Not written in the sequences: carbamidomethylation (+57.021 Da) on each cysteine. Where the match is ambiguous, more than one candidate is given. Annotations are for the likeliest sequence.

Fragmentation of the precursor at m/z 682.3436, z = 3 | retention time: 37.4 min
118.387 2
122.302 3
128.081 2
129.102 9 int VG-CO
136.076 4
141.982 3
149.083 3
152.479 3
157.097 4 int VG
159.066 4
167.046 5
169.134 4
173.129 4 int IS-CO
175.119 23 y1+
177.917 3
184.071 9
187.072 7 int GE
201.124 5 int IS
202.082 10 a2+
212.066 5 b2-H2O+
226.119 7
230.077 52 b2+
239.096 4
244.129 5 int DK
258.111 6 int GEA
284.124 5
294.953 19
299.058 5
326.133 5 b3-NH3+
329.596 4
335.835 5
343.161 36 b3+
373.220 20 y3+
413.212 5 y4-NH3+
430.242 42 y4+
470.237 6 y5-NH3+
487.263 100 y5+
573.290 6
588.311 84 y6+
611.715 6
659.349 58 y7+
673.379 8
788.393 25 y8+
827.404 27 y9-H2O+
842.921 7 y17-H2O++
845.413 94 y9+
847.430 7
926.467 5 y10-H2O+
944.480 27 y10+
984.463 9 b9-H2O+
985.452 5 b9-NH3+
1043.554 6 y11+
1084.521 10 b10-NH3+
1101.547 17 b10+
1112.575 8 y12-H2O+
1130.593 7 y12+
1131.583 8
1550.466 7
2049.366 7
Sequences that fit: {"NDISEDKLSVVGEATGGPTR": 0.99}
PTMs: none
Explained intensity: 84%
Bond coverage: 13 of 19
From protein: Endothelial zinc finger protein induced by tumor necrosis factor alpha (ZNF71, Q9NQZ8)
Position in protein: 8-27
Protein's organism: Homo sapiens
Neutral mass: 2044.009 Da
Residues whose order the peaks leave open: N1-D2, S4-L8, P18-T19

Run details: The sample was prepared from Homo sapiens. The proteins underwent trypsin digestion. Ions fragmented via HCD.